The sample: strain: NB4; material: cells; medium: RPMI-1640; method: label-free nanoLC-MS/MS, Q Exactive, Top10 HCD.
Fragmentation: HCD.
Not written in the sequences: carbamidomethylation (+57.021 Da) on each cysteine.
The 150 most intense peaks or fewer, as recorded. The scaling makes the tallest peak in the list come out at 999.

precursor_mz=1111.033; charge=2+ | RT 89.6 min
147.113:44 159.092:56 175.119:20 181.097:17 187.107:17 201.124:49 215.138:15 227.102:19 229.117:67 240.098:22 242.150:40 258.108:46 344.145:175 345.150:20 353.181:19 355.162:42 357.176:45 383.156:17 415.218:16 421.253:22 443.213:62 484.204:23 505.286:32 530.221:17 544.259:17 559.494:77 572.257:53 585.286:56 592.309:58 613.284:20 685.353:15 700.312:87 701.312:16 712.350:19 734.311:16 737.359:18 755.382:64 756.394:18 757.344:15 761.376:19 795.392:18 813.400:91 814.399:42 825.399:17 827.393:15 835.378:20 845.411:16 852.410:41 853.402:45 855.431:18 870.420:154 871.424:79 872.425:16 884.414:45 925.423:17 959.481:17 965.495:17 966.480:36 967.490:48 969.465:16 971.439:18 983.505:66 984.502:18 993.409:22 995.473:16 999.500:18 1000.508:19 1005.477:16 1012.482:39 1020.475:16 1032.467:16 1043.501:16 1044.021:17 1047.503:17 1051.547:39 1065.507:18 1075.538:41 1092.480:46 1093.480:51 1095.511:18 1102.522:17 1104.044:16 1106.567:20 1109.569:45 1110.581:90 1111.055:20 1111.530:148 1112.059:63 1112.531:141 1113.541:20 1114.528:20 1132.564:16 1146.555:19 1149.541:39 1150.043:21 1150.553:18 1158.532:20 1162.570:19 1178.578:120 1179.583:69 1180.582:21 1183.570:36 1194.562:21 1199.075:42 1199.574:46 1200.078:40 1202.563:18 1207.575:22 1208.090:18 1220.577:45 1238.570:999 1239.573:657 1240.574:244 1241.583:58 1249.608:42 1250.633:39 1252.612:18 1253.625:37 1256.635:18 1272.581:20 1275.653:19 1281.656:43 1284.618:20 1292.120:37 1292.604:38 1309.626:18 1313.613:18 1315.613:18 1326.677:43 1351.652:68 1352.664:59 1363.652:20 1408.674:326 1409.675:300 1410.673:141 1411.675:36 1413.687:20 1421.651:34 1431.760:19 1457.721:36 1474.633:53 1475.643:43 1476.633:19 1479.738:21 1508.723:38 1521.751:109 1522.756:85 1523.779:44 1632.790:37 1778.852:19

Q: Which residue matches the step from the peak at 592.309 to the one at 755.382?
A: The gap is 163.073, which matches tyrosine (Y), residue mass 163.063.

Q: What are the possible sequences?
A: DLDVEQLGIPEQEYSCVVK (99%)

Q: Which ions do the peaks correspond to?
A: 147.113 is y1 | 201.124 is a2 | 227.102 is internal PE | 229.117 is b2 | 240.098 is internal EQ-H2O | 242.150 is internal QL | 258.108 is internal EQ | 344.145 is b3 | 345.150 is b3 M+1 | 355.162 is internal PEQ | 357.176 is internal VEQ | 415.218 is a4 | 443.213 is b4 | 484.204 is internal PEQE | 505.286 is y4 | 544.259 is a5 | 572.257 is b5 | 592.309 is y5 | 700.312 is b6 | 701.312 is b6 M+1 | 737.359 is y6-H2O | 755.382 is y6 | 761.376 is y13 2+ | 795.392 is b7-H2O | 813.400 is b7 | 814.399 is b7 M+1 | 825.399 is y14 2+ | 852.410 is b8-H2O | 853.402 is b8-NH3 | 870.420 is b8 | 871.424 is b8 M+1 | 872.425 is b8 M+2 | 884.414 is y7 | 965.495 is b9-H2O | 966.480 is b9-NH3 | 983.505 is b9 | 984.502 is b9 M+1 | 1012.482 is y8 | 1102.522 is precursor-NH3 2+ | 1220.577 is y10-H2O | 1238.570 is y10 | 1239.573 is y10 M+1 | 1240.574 is y10 M+2 | 1241.583 is y10 M+3 | 1351.652 is y11 | 1352.664 is y11 M+1 | 1408.674 is y12 | 1409.675 is y12 M+1 | 1410.673 is y12 M+2 | 1411.675 is y12 M+3 | 1521.751 is y13 | 1522.756 is y13 M+1 | 1632.790 is y14-NH3 | 1778.852 is y15

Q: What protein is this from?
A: Proliferating cell nuclear antigen (PCNA, P12004), residues 120 to 138.

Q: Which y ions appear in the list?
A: y1, y4, y5, y6, y7, y8, y10, y11, y12, y13, y14 and y15.